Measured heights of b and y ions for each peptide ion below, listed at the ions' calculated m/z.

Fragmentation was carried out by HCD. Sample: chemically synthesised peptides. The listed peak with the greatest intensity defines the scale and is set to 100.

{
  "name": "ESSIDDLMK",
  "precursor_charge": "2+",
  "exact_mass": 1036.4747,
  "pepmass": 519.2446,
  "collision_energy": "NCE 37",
  "mz_values": [147.113, 217.082, 278.153, 367.691, 391.237, 506.264, 621.291, 734.375, 821.407, 908.439],
  "intensity_values": [41, 5, 47, 1, 25, 23, 100, 22, 22, 6],
  "annotation": ["y(1)+", "b(2)+", "y(2)+", "y(6)++", "y(3)+", "y(4)+", "y(5)+", "y(6)+", "y(7)+", "y(8)+"]
}

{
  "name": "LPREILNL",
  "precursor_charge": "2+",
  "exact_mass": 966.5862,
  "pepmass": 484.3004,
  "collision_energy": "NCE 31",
  "mz_values": [132.102, 246.145, 248.648, 305.190, 361.732, 418.753, 496.288, 609.372, 722.456, 757.457, 836.499, 854.509],
  "intensity_values": [32, 28, 4, 5, 4, 7, 27, 70, 100, 5, 66, 22],
  "annotation": ["y(1)+", "y(2)+", "b(4)++", "b(5)++", "b(6)++", "b(7)++", "b(4)+", "b(5)+", "b(6)+", "y(6)+", "b(7)+", "y(7)+"]
}

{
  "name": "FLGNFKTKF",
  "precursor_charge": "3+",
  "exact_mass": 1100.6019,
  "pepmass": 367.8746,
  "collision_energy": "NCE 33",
  "mz_values": [166.086, 261.160, 294.181, 335.700, 392.721, 395.229, 421.232, 432.224, 477.774, 523.324, 670.392, 784.435, 841.457],
  "intensity_values": [100, 6, 28, 7, 11, 36, 27, 3, 8, 42, 36, 8, 27],
  "annotation": ["y(1)+", "b(2)+", "y(2)+", "y(5)++", "y(6)++", "y(3)+", "y(7)++", "b(4)+", "y(8)++", "y(4)+", "y(5)+", "y(6)+", "y(7)+"]
}

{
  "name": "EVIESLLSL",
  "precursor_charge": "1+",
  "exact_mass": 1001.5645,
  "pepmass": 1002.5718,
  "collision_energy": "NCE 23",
  "mz_values": [229.118, 332.218, 342.202, 445.302, 471.245, 532.334, 558.277, 661.377, 671.361, 774.461, 784.445, 871.477],
  "intensity_values": [2, 2, 7, 2, 13, 8, 28, 9, 90, 6, 100, 43],
  "annotation": ["b(2)+", "y(3)+", "b(3)+", "y(4)+", "b(4)+", "y(5)+", "b(5)+", "y(6)+", "b(6)+", "y(7)+", "b(7)+", "b(8)+"]
}

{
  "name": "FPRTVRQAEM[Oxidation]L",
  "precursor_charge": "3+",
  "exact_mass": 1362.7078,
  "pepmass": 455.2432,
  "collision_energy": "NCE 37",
  "mz_values": [132.102, 279.137, 379.227, 443.256, 478.775, 543.296, 601.346, 616.814],
  "intensity_values": [8, 1, 9, 10, 25, 100, 1, 4],
  "annotation": ["y(1)+", "y(2)+", "b(6)++", "b(7)++", "b(8)++", "b(9)++", "b(5)+", "b(10)++"]
}

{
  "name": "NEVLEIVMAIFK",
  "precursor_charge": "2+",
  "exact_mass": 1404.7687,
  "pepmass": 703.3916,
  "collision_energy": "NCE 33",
  "mz_values": [147.113, 244.093, 294.181, 343.161, 407.265, 456.245, 478.302, 585.288, 609.343, 698.372, 708.411, 821.495, 950.538, 1063.622, 1162.690],
  "intensity_values": [17, 100, 21, 68, 12, 6, 14, 6, 17, 3, 21, 20, 35, 41, 21],
  "annotation": ["y(1)+", "b(2)+", "y(2)+", "b(3)+", "y(3)+", "b(4)+", "y(4)+", "b(5)+", "y(5)+", "b(6)+", "y(6)+", "y(7)+", "y(8)+", "y(9)+", "y(10)+"]
}

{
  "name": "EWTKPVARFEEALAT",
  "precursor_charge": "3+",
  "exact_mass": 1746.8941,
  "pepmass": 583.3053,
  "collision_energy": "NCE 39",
  "mz_values": [120.066, 191.103, 316.129, 417.177, 484.769, 504.266, 558.303, 622.825, 633.309, 687.346, 722.865, 968.531, 1244.642, 1373.685, 1444.722],
  "intensity_values": [100, 28, 19, 5, 1, 1, 1, 4, 4, 12, 8, 1, 2, 5, 5],
  "annotation": ["y(1)+", "y(2)+", "b(2)+", "b(3)+", "b(8)++", "y(5)+", "b(9)++", "b(10)++", "y(6)+", "b(11)++", "b(12)++", "b(8)+", "b(10)+", "b(11)+", "b(12)+"]
}

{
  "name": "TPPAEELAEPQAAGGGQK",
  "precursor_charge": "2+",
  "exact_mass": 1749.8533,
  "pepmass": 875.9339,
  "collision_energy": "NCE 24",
  "mz_values": [199.108, 367.198, 389.214, 446.236, 496.240, 517.273, 588.310, 625.283, 738.367, 776.884, 809.404, 813.421, 825.410, 938.447, 942.464, 1013.501, 1126.585, 1255.628, 1384.670, 1455.707, 1552.760],
  "intensity_values": [27, 7, 6, 19, 15, 10, 10, 11, 31, 50, 19, 100, 62, 57, 41, 45, 18, 22, 11, 9, 44],
  "annotation": ["b(2)+", "b(4)+", "y(4)+", "y(5)+", "b(5)+", "y(6)+", "y(7)+", "b(6)+", "b(7)+", "y(16)++", "b(8)+", "y(9)+", "y(17)++", "b(9)+", "y(10)+", "y(11)+", "y(12)+", "y(13)+", "y(14)+", "y(15)+", "y(16)+"]
}

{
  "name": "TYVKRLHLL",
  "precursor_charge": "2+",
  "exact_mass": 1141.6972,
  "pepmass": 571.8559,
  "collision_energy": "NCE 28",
  "mz_values": [245.186, 265.118, 364.187, 382.245, 390.266, 439.800, 449.767, 495.329, 506.309, 521.332, 648.383, 651.430, 761.467, 779.525, 878.593, 898.526],
  "intensity_values": [11, 33, 5, 8, 2, 31, 51, 2, 100, 15, 6, 14, 8, 34, 47, 17],
  "annotation": ["y(2)+", "b(2)+", "b(3)+", "y(3)+", "y(6)++", "y(7)++", "b(7)++", "y(4)+", "b(8)++", "y(8)++", "b(5)+", "y(5)+", "b(6)+", "y(6)+", "y(7)+", "b(7)+"]
}

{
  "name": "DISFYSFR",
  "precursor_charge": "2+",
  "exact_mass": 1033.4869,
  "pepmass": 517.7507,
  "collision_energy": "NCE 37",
  "mz_values": [175.119, 229.118, 316.150, 322.187, 409.219, 572.283, 719.351, 806.383],
  "intensity_values": [16, 18, 5, 5, 18, 41, 22, 100],
  "annotation": ["y(1)+", "b(2)+", "b(3)+", "y(2)+", "y(3)+", "y(4)+", "y(5)+", "y(6)+"]
}

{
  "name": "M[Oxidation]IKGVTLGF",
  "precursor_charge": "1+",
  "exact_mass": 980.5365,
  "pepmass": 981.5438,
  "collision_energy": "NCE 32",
  "mz_values": [261.127, 389.222, 446.243, 545.312, 646.359, 721.424, 759.443, 834.508],
  "intensity_values": [50, 24, 58, 100, 34, 84, 47, 14],
  "annotation": ["b(2)+", "b(3)+", "b(4)+", "b(5)+", "b(6)+", "y(7)+", "b(7)+", "y(8)+"]
}

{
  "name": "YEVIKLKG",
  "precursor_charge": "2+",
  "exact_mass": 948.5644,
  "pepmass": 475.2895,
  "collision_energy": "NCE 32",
  "mz_values": [204.134, 279.702, 293.113, 317.218, 329.237, 392.182, 393.758, 445.313, 558.397, 657.466, 786.508],
  "intensity_values": [23, 2, 100, 20, 8, 15, 5, 39, 43, 72, 34],
  "annotation": ["y(2)+", "y(5)++", "b(2)+", "y(3)+", "y(6)++", "b(3)+", "y(7)++", "y(4)+", "y(5)+", "y(6)+", "y(7)+"]
}

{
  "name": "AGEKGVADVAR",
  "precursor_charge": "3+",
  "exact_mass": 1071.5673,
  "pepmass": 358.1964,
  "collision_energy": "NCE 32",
  "mz_values": [129.066, 173.116, 175.119, 246.156, 258.108, 345.224, 386.203, 408.240, 443.225, 460.251, 501.272, 531.289, 542.293, 613.330, 630.357, 687.378, 728.357, 815.473],
  "intensity_values": [14, 2, 74, 72, 4, 100, 9, 10, 19, 79, 2, 51, 25, 3, 12, 63, 5, 7],
  "annotation": ["b(2)+", "y(3)++", "y(1)+", "y(2)+", "b(3)+", "y(3)+", "b(4)+", "y(8)++", "b(5)+", "y(4)+", "y(10)++", "y(5)+", "b(6)+", "b(7)+", "y(6)+", "y(7)+", "b(8)+", "y(8)+"]
}